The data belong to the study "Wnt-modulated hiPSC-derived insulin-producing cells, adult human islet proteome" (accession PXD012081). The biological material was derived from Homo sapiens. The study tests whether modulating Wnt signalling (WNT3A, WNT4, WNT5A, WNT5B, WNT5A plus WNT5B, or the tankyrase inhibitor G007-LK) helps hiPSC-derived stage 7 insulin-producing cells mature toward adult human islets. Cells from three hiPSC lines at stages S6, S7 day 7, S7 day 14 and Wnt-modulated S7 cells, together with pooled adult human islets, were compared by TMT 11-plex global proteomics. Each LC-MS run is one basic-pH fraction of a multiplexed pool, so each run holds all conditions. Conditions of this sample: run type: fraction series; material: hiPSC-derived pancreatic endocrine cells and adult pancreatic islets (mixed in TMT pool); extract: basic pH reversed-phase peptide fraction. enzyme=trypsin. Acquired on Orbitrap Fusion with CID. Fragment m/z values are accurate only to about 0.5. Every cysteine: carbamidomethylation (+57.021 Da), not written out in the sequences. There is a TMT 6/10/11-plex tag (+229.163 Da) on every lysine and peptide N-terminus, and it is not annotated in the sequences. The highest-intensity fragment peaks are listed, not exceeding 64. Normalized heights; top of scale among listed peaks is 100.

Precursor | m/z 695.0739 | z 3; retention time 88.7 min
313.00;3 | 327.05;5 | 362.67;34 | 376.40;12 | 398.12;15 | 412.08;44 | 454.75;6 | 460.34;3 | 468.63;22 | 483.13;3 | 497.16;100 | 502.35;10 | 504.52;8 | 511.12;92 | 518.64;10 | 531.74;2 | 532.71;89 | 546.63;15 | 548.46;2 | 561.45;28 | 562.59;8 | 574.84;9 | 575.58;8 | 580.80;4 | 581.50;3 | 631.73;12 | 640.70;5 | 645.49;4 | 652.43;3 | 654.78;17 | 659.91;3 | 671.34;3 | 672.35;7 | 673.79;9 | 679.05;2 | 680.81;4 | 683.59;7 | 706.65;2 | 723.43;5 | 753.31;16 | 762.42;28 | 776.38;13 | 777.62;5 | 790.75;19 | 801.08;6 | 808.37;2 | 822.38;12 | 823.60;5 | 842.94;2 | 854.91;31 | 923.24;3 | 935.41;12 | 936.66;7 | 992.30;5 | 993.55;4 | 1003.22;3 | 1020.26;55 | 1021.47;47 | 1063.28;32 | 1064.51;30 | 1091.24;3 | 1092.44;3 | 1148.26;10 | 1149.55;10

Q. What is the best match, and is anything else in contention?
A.
1) VHSVAVIGAPFSQGQK - 99%

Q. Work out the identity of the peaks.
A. 497.16 b_8^2, 511.12 y_7^2, 532.71 b_9^2, 1020.26 y_7, 412.08 b_6^2, 362.67 b_5^2, 1063.28 b_9, 854.91 b_15^2, 762.42 b_13^2, 561.45 y_3, 468.63 b_7^2, 790.75 b_14^2, 654.78 b_11^2, 753.31 b_13-NH3^2 or b_13-H2O^2, 546.63 y_8^2, 776.38 y_5, 822.38 b_6, 935.41 b_7, 631.73 y_10^2, 1148.26 y_9, 574.84 y_9^2, 562.59 y_3 iso1, 723.43 b_5, 580.80 b_10^2, 680.81 y_11^2, 923.24 y_6, 671.34 y_4-H2O, 652.43 b_4

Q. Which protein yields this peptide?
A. Arginase-2, mitochondrial (ARG2, P78540), residues 23 to 38.

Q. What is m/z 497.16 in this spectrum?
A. The peak at m/z 497.16 comes from b_8^2, that is, the first 8 residues (VHSVAVIG), charge 2+.

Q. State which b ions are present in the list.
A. b4, b5, b6, b7, b8, b9, b10, b11, b13, b14 and b15.